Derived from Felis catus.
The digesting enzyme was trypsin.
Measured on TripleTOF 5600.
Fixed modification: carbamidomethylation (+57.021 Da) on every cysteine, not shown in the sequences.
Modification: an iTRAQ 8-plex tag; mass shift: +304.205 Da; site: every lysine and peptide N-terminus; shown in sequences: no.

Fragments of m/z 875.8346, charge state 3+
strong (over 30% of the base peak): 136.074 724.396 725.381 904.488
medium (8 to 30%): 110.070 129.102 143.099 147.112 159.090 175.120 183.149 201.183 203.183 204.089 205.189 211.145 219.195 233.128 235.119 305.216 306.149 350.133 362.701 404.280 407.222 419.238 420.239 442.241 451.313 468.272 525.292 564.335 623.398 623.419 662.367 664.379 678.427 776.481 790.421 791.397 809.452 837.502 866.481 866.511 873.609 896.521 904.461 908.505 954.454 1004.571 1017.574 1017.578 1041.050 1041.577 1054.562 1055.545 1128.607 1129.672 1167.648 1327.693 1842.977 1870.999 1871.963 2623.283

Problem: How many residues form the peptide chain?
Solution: 19 residues in total.

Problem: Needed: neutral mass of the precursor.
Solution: 2624.482 Da = 3 × (m/z − 1.00728).

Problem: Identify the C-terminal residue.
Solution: K, lysine.

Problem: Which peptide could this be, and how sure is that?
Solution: YGHELLINTLITSGADTAK [high]

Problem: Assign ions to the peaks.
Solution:
110.07 → Imm-H
136.07 → Imm-Y
451.31 → y1
468.27 → b1
525.29 → b2
623.40 → y3
662.37 → b3
664.38 → b9-H2O^2
791.40 → b4
809.45 → y5
866.48 → y6
904.49 → b5
1017.57 → b6
1054.56 → y8
1167.65 → y9
1871.00 → b15-NH3

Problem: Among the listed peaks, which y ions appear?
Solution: y1, y3, y5, y6, y8 and y9.

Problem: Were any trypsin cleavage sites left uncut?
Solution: No missed sites.

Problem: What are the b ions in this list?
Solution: b1, b2, b3, b4, b5 and b6.